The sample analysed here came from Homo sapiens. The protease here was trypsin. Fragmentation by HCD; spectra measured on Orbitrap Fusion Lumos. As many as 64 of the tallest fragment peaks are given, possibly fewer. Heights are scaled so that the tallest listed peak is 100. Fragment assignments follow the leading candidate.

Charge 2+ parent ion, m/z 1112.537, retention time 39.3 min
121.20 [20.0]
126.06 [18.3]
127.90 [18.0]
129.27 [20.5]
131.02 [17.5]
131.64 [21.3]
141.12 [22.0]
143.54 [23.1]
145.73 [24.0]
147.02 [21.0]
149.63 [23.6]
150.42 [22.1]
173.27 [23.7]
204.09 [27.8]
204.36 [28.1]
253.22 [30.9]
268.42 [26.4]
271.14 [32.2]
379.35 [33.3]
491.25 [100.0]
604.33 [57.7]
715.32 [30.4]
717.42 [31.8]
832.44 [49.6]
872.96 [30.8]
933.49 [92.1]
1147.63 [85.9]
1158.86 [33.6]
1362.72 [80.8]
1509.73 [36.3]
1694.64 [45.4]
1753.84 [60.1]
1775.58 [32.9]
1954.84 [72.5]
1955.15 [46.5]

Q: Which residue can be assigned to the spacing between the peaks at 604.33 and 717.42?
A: The match is leucine or isoleucine (L/I): gap 113.09, residue mass 113.08.

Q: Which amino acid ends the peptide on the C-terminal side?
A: That is lysine (K).

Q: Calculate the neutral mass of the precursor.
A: In daltons, 2223.059, from (m/z − 1.00728) × 2.

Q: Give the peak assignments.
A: 491.25 y4, 604.33 y5 +L, 717.42 y6 +L, 832.44 y7 +D, 933.49 y8 +T, 1147.63 y10 +TI, 1362.72 y12 +SQ, 1753.84 y15 +DEM[Oxidation], 271.14 b3 +AAQ

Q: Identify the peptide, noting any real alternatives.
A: AAQSLDEM[Oxidation]SQTITDLLSEQK [0.99]

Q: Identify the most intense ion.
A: Peak m/z 491.25 -> y4: the last 4 residues (SEQK), charge 1+.

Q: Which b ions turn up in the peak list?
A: b3.

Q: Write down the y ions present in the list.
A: y4, y5, y6, y7, y8, y10, y12 and y15.

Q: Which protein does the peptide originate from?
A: RB1-inducible coiled-coil protein 1 (RB1CC1, Q8TDY2), residues 621 to 640.